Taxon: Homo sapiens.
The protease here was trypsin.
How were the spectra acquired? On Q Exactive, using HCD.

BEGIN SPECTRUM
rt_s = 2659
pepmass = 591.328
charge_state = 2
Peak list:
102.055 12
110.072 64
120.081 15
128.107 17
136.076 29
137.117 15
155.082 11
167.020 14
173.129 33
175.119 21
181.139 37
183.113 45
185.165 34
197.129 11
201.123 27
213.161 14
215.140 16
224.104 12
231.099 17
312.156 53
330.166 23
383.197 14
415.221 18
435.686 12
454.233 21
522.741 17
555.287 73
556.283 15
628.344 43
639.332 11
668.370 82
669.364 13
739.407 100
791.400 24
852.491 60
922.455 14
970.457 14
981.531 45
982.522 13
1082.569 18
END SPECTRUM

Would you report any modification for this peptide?
Yes. Modification(s): a heavy SILAC label on R11.

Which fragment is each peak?
y1 = 181.14 | y3 = 383.20 | y4 = 454.23 | y5 = 555.29 | y6 = 668.37 | y7 = 739.41 | y8 = 852.49 | y9 = 981.53 | y10 = 1082.57 | b2 = 201.12 | b3 = 330.17 | b2-H2O = 183.11 | b3-H2O = 312.16 | a2 = 173.13 | int LT-H2O = 197.13 | int LT = 215.14 | int TE = 231.10 | int TELA = 415.22 | Imm-E = 102.06

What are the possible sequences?
1) VTELALTASDR(+6), probability 99%